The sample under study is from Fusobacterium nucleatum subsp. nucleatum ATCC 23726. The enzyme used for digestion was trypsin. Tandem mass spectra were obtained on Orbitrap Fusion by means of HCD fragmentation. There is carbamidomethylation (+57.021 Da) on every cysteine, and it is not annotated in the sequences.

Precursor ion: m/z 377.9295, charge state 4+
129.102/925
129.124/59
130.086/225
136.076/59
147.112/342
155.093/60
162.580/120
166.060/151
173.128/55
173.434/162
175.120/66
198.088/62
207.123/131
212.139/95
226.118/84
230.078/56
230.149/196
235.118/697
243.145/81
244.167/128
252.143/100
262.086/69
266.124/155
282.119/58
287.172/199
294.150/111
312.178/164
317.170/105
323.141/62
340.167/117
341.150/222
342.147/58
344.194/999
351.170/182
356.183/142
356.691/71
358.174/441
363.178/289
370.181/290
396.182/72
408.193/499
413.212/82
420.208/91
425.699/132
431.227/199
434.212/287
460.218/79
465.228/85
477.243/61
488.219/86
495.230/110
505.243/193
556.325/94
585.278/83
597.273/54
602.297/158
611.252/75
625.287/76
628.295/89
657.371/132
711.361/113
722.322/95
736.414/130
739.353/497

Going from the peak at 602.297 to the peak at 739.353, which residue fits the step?
Measured gap 137.056 versus residue mass 137.059: a match to histidine (H).

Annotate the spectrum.
y1 +K	147.112
y2 +M[+15.9949]	294.150
y3 +G	351.170
y4 +G	408.193
y5 +S	495.230
b2 +KN	243.145
b3 +D	358.174
b4 +F	505.243
b5 +P	602.297
b6 +H	739.353
b6(2+)	370.181
b7(2+) +Q	434.212
y1-H2O	129.102
y1-NH3	130.086
y2-CH4SO	230.149
y3-CH4SO	287.172
y4-CH4SO	344.194
y5-CH4SO	431.227
b2-NH3	226.118
b3-H2O	340.167
b3-NH3	341.150
b4-NH3	488.219
b5-NH3	585.278
b6-NH3	722.322
b7-NH3(2+)	425.699
a6	711.361
internal-GGM[+15.9949]	262.086
internal-PHQ	363.178

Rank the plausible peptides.
KNDFPHQFSGGM[+15.9949]K
ID confidence: 99%

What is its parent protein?
ABC transporter, ATP-binding protein (oppD2, D5RBV0), residues 149 to 161.

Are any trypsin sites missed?
Total missed: 1 (after K1).

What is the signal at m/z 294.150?
You are looking at y2 at m/z 294.150, which corresponds to the last 2 residues (MK), charge 1+.